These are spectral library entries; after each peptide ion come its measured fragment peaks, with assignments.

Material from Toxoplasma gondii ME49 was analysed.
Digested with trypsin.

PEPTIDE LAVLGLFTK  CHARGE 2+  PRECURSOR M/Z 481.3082
147.113(7%) <y1>
152.054(6%)
157.133(34%) <a2>
185.128(80%) <b2>
185.165(12%)
233.128(33%)
237.123(6%)
246.156(6%)
252.134(7%)
262.108(24%)
267.144(8%)
284.197(62%) <b3>
318.144(13%)
319.148(15%)
340.200(6%)
341.943(6%)
345.223(8%)
346.483(10%)
353.177(7%)
389.996(7%)
393.437(9%)
395.229(28%) <y3>
404.324(6%)
407.339(6%)
412.957(7%)
413.425(10%)
415.281(7%)
415.871(10%)
422.443(8%)
425.454(6%)
426.449(6%)
433.235(7%)
433.327(7%)
435.291(11%)
436.280(11%)
436.404(6%)
445.245(8%)
454.284(6%)
458.364(8%)
463.113(8%)
463.303(6%)
466.194(11%)
472.290(7%)
496.884(16%)
513.739(6%)
513.960(14%)
514.302(15%)
529.310(20%)
530.313(27%)
539.190(7%)
545.274(6%)
559.326(9%)
565.336(63%) <y5>
620.353(15%)
621.333(6%)
671.330(7%)
672.397(10%)
678.418(100%) <y6>
699.415(8%)
701.421(14%)
733.435(6%)
768.386(7%)
777.487(76%) <y7>
848.525(55%) <y8>
Est. probability: 99%

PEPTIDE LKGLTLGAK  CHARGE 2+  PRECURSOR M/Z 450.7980
147.110(10%) <y1>
155.082(4%)
158.091(3%)
159.092(8%)
169.107(3%)
175.119(5%)
185.108(4%)
197.144(3%)
201.122(9%) <y2-NH3>
207.117(3%)
208.100(3%)
225.124(5%)
229.118(4%)
235.114(3%)
240.130(3%)
242.176(14%)
257.155(3%)
258.145(4%) <y3-NH3>
260.173(3%)
272.161(3%) <internal GLT>
275.170(7%) <y3>
296.135(3%)
301.144(3%)
327.669(3%)
342.181(3%)
364.148(4%)
374.240(7%)
385.742(9%) <y8-NH3^2>
388.282(7%)
394.254(31%) <y8^2>
399.224(3%)
402.226(3%)
407.728(3%)
415.226(5%)
431.236(4%)
432.811(3%)
433.273(7%)
441.753(8%)
442.275(6%)
443.242(3%)
489.303(7%) <y5>
495.270(3%)
513.275(4%)
555.277(4%)
559.293(8%)
570.780(3%)
576.296(4%)
588.324(4%)
590.306(5%)
602.360(5%)
610.292(4%)
616.327(3%)
640.339(3%)
641.388(8%) <y7-H2O>
644.299(3%)
647.330(4%)
659.409(100%) <y7>
672.361(9%)
732.387(5%)
737.858(3%)
746.402(4%)
754.461(5%)
787.500(9%) <y8>
875.449(4%)
Est. probability: 99%

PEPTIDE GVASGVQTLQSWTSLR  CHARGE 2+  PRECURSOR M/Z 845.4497
157.095(34%) <b2>
171.103(33%)
175.118(34%) <y1>
228.134(40%) <b3>
244.127(25%) <internal SGV>
270.125(21%)
283.151(23%)
301.185(100%)
340.171(24%)
414.262(26%)
471.246(21%)
476.283(23%) <y4>
574.301(24%)
610.330(20%) <y10^2>
662.304(34%)
667.690(22%)
685.092(24%)
687.384(22%)
695.354(29%)
706.472(29%)
708.819(22%)
711.358(22%)
713.168(21%)
717.530(25%)
719.850(28%)
720.430(29%)
737.765(22%)
740.836(21%)
741.262(22%)
745.599(39%)
748.079(30%)
749.403(66%) <y6>
764.804(32%)
769.774(21%)
774.978(23%)
775.360(25%)
795.867(24%)
812.973(27%)
821.690(24%)
827.418(36%)
830.737(30%)
836.826(79%)
854.427(23%)
860.405(34%)
860.736(20%)
865.458(27%)
877.449(44%) <y7>
933.101(28%)
990.556(43%) <y8>
1051.058(37%)
1051.524(42%)
1052.005(23%)
1091.582(64%) <y9>
1116.060(32%)
1119.596(22%)
1129.563(21%)
1148.551(22%)
1149.549(23%)
1162.524(26%)
1202.619(29%) <y10-NH3>
1219.639(79%) <y10>
1220.661(27%)
1346.175(24%)
1462.769(27%) <y13>
Est. probability: 99%

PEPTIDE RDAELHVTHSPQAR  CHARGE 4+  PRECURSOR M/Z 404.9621
157.097(7%) <internal SP-CO>
175.119(19%) <y1>
177.087(21%)
185.092(9%) <internal SP>
236.137(71%) <y4^2>
246.156(8%) <y2>
279.653(16%) <y5^2>
317.202(8%)
326.147(10%) <b3-NH3>
338.182(8%) <internal HVT>
338.723(12%)
338.845(20%)
339.178(22%) <y6-H2O^2>
344.517(15%)
348.182(9%) <y6^2>
352.721(42%)
353.849(24%) <b9^3>
357.188(10%) <y3-NH3>
361.248(28%)
361.683(33%) <b6^2>
367.525(10%)
373.528(18%)
374.215(31%) <y3>
376.541(18%)
376.856(8%)
382.544(17%) <y10^3>
387.203(29%)
389.702(8%) <y7-H2O^2>
395.729(33%)
396.237(100%)
396.725(10%)
399.206(12%)
400.459(71%) <prec-H2O^4>
400.710(36%) <prec-H2O^4 iso1>
400.967(15%)
432.209(21%)
439.235(18%) <y8-H2O^2>
439.712(9%)
444.220(10%) <a4>
448.240(19%) <y8^2>
461.741(16%) <b8^2>
471.268(64%) <y4>
472.215(52%) <b4>
485.247(14%)
505.932(8%)
508.257(13%) <y9-NH3^2>
516.273(17%)
516.771(20%) <y9^2>
521.264(10%) <b9-H2O^2>
530.270(20%) <b9^2>
539.277(8%)
558.300(18%) <y5>
564.781(21%) <b10-H2O^2>
573.787(13%) <b10^2>
585.299(24%) <b5>
594.816(8%)
595.317(9%)
633.397(48%)
704.434(77%)
722.358(9%) <b6>
796.406(7%) <y7>
821.429(14%) <b7>
904.466(11%) <b8-H2O>
922.474(13%) <b8>
Est. probability: 99%

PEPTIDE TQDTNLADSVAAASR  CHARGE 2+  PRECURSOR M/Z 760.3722
175.119(28%) <y1>
195.076(16%)
230.114(57%) <b2>
272.124(27%)
333.188(17%) <y3>
345.141(24%) <b3>
404.225(24%) <y4>
446.188(16%) <b4>
475.262(24%) <y5>
543.204(16%) <b5-NH3>
560.257(16%)
569.194(16%)
578.958(17%)
582.085(17%)
596.004(15%)
620.969(21%)
623.200(15%)
631.808(20%)
648.047(17%)
655.121(15%)
656.287(16%) <b6-NH3>
661.285(29%)
661.361(27%) <y7>
669.023(15%)
672.052(18%)
673.315(15%) <b6>
675.000(16%)
678.601(15%)
680.141(16%)
681.536(20%)
682.278(21%)
684.435(18%)
687.291(24%)
696.331(25%)
697.288(18%)
699.480(16%)
709.344(16%)
718.049(24%)
742.352(42%)
745.345(23%)
751.373(51%) <prec-H2O^2>
751.494(22%)
754.829(22%)
768.404(17%)
776.391(66%) <y8>
786.553(15%)
796.663(22%)
809.980(22%)
812.394(27%)
812.874(19%)
822.586(20%)
829.865(17%)
830.474(16%)
833.374(26%)
847.426(100%) <y9>
869.906(28%)
903.717(17%)
933.937(38%)
960.514(45%) <y10>
969.456(51%)
1004.972(20%)
1074.554(36%) <y11>
1175.599(23%) <y12>
1290.629(89%) <y13>
Est. probability: 99%